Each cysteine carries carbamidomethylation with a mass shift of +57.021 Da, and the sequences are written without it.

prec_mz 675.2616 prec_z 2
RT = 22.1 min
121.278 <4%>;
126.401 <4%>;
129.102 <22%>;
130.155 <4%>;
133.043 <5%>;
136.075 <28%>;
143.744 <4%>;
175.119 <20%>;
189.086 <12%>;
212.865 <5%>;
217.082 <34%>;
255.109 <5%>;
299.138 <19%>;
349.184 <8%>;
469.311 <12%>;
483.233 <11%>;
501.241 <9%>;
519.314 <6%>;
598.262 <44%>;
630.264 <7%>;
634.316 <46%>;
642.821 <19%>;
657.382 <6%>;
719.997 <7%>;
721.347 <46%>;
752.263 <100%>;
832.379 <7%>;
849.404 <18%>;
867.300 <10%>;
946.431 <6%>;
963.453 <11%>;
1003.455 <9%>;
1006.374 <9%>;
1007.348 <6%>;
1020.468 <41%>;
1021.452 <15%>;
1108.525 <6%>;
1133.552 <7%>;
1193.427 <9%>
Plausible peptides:
1. YYRDPCCCR (0.50)
2. another sequence or form (0.50)
Observed mass: 1348.509 Da
Fragment matches: y1 = 175.119; y5 = 752.263; y6 = 867.300; b3 = 483.233; b4 = 598.262; y7-NH3 = 1006.374; a2 = 299.138; imm C(cam) = 133.043; imm Y = 136.075

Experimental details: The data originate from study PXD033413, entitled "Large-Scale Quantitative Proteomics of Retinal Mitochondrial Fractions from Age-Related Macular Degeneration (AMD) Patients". The sample under study is from Homo sapiens. Conditions of this sample: material: retinal pigment epithelium, organelle-enriched fraction; clinical group: no AMD (Minnesota Grading System stage 1). The sample was digested using trypsin. The mass spectrometer was Orbitrap Fusion Lumos.